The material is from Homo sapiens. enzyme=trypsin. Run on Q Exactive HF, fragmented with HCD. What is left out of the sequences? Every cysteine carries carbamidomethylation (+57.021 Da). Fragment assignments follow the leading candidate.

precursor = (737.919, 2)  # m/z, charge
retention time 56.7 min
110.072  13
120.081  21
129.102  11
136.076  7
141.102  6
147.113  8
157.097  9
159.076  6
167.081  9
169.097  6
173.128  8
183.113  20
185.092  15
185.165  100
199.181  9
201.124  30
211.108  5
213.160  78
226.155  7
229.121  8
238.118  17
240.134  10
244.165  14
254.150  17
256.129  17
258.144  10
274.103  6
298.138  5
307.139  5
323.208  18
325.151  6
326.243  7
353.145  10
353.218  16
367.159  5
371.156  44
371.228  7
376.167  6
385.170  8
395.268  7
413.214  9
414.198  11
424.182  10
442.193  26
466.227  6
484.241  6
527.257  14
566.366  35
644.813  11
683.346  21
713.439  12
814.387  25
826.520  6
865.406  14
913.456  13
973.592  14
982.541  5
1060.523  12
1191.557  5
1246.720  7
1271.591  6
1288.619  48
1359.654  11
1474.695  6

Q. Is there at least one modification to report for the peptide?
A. No, none.

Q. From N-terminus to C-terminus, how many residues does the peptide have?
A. Its length is 13 residues.

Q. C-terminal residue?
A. Residue: lysine (K).

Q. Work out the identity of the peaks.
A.
147.113,y1 +K
244.165,y2 +P
566.366,y5 +PPK
713.439,y6 +F
826.520,y7 +I
973.592,y8 +F
1246.720,y11 +SSV
229.121,b2 +EV
129.102,y1-H2O
226.155,y2-H2O
211.108,b2-H2O
298.138,b3-H2O
385.170,b4-H2O
484.241,b5-H2O
201.124,a2
120.081,imm F

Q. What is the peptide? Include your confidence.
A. EVSSVFIFPPKPK (confident, 99%)